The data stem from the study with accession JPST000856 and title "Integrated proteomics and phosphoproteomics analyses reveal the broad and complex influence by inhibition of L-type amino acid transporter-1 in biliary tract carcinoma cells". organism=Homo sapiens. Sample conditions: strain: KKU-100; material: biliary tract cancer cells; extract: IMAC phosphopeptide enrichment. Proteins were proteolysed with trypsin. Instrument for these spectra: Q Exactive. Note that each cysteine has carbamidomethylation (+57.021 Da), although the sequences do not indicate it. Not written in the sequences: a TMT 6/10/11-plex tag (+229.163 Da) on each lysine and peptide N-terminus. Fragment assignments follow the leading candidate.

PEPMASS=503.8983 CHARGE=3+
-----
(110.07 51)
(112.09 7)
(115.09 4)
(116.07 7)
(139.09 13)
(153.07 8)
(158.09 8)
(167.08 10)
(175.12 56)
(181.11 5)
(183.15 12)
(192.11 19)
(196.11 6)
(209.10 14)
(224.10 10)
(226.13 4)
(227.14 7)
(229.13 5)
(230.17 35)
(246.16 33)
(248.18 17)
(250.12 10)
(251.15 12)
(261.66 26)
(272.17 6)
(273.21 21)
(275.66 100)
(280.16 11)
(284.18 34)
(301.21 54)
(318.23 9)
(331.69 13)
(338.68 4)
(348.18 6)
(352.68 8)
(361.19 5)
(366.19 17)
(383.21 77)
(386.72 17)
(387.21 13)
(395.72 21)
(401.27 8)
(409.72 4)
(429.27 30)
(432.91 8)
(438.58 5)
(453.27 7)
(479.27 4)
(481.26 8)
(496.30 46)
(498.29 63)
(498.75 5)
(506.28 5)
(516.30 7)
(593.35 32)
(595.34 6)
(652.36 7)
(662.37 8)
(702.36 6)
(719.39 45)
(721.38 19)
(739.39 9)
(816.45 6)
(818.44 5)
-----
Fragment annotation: 175.12 [y1 +R], 246.16 [y2 +A], 383.21 [y3 +H], 192.11 [y3^2], 496.30 [y4 +L], 593.35 [y5 +P], 301.21 [b1 +A], 429.27 [b2 +Q], 158.09 [y1-NH3], 229.13 [y2-NH3], 366.19 [y3-NH3], 479.27 [y4-NH3], 662.37 [y6-H3PO4], 331.69 [y6-H3PO4^2], 719.39 [y7-H3PO4], 816.45 [y8-H3PO4], 498.29 [b3-H3PO4], 595.34 [b4-H3PO4], 652.36 [b5-H3PO4], 273.21 [a1], 401.27 [a2], 181.11 [internal HA-CO], 209.10 [internal HA], 251.15 [internal LH], 110.07 [immonium H], 112.09 [immonium R-NH3], 230.17 [intact tag]
Candidates:
#1 AQS[Phospho]PGS[Phospho]PLHAR: 99%
Modifications: phosphorylation on S3 and phosphorylation on S6 | Chemical formula: C55[13C]4H99N18[15N]O23P2 | Backbone bonds with an ion: 7 of 10 | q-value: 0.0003 | Taxon: Homo sapiens | Measured neutral mass: 1508.673 Da | Order not fixed by the main ion series: S3-S6